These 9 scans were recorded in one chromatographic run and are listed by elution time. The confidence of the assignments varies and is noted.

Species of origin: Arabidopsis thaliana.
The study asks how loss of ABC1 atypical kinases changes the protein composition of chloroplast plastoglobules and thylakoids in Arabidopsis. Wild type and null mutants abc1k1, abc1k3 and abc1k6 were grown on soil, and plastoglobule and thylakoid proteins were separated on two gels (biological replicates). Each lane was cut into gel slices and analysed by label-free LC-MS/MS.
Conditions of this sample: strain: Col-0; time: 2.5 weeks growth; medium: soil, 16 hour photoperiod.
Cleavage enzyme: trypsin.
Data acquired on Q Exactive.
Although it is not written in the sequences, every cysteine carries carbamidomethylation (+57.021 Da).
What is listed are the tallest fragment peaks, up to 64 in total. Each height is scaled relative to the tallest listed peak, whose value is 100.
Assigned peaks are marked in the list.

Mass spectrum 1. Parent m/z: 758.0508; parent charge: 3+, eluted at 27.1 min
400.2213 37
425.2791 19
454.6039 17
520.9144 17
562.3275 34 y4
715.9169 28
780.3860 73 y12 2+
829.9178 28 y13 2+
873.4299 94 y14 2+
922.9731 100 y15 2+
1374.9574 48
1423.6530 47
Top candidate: AGADIVSVHCE[Methyl]QQSTIHLHR (very weak)
Measured neutral mass: 2271.131 Da

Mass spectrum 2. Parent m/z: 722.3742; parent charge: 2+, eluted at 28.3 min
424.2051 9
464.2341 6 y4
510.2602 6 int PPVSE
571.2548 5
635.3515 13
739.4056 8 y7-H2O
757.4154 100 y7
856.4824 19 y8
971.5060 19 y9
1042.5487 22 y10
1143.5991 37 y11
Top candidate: SNVTADVPPVSETK (strong)
Modifications: none
Backbone bonds with an ion: 6 of 13
From protein: Protein THYLAKOID FORMATION 1, chloroplastic (THF1, Q9SKT0)
Location: 58-71
Measured neutral mass: 1442.734 Da
Peptide ends: one end was not made by the enzyme
Stretches of unproven order: S1-V3, P8-V10, S11-K14

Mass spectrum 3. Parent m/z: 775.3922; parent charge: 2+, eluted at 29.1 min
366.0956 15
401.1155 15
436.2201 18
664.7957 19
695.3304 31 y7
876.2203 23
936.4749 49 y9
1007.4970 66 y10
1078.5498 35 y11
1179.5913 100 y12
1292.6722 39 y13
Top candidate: EQITAALQTGTSSDK (strong)
Modifications: none
Backbone bonds with an ion: 6 of 14
Measured neutral mass: 1548.770 Da
Peptide ends: one end was not made by the enzyme
Stretches of unproven order: E1-Q2, L7-Q8, T9-K15

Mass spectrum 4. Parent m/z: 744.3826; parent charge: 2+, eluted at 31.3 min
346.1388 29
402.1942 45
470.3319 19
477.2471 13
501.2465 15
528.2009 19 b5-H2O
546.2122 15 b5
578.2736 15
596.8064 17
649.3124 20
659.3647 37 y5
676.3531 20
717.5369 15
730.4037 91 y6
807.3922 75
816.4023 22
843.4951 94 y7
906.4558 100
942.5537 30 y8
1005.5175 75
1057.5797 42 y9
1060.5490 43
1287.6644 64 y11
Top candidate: AETEDVIAGW[Oxidation]RPK (weak); else AETEDVIAGWRP[Oxidation]K (very weak)
Measured neutral mass: 1486.751 Da

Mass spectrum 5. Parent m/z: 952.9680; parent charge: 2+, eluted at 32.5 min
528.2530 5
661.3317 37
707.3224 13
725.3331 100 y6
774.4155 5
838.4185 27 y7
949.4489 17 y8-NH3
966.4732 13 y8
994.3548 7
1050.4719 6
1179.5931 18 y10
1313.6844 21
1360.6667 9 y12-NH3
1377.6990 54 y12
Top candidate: NIADNPTNVQLP[Oxidation]GMYNK (weak); else NIADNPTNVQLPGM[Oxidation]YNK (very weak)
Measured neutral mass: 1903.921 Da

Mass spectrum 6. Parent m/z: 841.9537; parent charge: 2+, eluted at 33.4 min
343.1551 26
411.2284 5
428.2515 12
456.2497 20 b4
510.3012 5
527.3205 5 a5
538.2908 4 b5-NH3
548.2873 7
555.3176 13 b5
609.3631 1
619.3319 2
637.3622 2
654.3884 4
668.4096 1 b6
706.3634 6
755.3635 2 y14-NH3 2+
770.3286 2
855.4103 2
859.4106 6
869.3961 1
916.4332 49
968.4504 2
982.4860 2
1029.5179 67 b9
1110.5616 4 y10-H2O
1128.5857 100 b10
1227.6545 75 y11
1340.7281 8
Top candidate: RGIEVIM[Oxidation]DVVLNHTA (moderate)
Measured neutral mass: 1681.893 Da

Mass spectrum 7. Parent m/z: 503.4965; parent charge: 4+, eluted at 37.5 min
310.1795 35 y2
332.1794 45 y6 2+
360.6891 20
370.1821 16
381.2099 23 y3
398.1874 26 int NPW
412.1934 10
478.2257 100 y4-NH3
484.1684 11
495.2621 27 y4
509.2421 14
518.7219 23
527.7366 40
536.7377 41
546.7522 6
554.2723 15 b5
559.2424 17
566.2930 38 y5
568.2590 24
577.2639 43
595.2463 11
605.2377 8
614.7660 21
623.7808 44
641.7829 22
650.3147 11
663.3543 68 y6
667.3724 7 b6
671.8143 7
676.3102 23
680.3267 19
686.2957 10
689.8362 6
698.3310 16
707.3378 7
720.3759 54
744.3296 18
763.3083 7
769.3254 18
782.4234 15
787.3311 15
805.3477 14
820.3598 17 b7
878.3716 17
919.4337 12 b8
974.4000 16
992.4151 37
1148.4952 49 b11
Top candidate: GVNPWIEVDGGVTPANAYK, carrying an aluminium ion in place of three protons (+23.958 Da) at an undetermined site (strong)
Measured neutral mass: 2009.957 Da

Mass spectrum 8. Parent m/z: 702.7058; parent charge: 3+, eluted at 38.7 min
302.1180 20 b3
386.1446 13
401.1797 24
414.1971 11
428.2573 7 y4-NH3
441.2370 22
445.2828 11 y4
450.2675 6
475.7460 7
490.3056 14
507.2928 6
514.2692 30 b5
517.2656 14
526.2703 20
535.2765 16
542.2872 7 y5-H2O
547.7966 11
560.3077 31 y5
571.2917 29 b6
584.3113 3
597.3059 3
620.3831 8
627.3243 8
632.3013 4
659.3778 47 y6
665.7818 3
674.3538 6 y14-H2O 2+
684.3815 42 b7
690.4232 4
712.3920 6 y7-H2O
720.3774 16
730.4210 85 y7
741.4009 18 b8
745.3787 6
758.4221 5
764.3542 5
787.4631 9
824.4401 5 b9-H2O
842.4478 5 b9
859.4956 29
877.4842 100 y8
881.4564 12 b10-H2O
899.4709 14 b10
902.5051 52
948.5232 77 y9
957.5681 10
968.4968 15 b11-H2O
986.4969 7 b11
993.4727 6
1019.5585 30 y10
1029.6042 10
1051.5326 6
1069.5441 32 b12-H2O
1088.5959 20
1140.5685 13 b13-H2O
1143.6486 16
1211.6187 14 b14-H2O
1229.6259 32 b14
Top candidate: P[Oxidation]GMVLGLGTGSTAAFAVDQIGK (moderate); else PGM[Oxidation]VLGLGTGSTAAFAVDQIGK (very weak)
Measured neutral mass: 2105.096 Da

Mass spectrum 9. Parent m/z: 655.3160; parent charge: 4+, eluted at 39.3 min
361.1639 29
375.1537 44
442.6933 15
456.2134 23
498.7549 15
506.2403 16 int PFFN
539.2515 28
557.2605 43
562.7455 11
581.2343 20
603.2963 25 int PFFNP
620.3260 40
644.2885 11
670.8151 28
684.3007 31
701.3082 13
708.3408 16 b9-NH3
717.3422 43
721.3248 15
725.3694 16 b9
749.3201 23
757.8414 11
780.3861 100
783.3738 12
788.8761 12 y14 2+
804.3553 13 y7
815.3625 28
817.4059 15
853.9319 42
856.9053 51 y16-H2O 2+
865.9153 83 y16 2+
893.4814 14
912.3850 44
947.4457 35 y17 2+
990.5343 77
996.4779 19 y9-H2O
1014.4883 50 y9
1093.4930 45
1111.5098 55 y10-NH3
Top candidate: GLAGSGNPAYPGGPFFNPLGFGKDEK, carrying an aluminium ion in place of three protons (+23.958 Da) at an undetermined site (weak)
Measured neutral mass: 2617.235 Da